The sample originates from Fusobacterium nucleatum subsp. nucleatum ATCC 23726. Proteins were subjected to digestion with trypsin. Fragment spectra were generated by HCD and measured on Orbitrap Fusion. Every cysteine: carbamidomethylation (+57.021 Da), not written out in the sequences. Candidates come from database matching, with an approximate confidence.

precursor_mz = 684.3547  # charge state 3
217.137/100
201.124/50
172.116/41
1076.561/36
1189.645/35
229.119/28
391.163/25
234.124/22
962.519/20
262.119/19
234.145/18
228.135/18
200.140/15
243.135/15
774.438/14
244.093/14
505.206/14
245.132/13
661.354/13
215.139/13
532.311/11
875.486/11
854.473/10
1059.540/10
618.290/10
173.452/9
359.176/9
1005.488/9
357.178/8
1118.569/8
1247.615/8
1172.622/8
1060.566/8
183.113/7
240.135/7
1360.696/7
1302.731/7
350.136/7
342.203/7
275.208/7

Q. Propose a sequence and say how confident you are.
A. {"MINFENILNSTLEEQKK": "firm, 99%"}

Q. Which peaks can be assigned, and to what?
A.
200.140 int. IN-CO
215.139 int. TL
217.137 a2
228.135 int. IN
234.124 int. NF-CO
243.135 int. LE
244.093 int. EN
245.132 b2
262.119 int. NF
275.208 y2
357.178 int. ENI
359.176 b3
391.163 int. NFE
505.206 int. NFEN
532.311 y4
661.354 y5
774.438 y6
875.486 y7
962.519 y8
1059.540 y9-NH3
1076.561 y9
1172.622 y10-NH3
1189.645 y10
1302.731 y11

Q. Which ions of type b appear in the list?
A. b2 and b3.

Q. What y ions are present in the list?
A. y2, y4, y5, y6, y7, y8, y9, y10 and y11.

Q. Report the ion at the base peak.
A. The annotation at m/z 217.137 is a2, which stands for the first 2 residues (MI), charge 1+, minus CO.

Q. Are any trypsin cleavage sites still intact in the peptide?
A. 1, located after K16.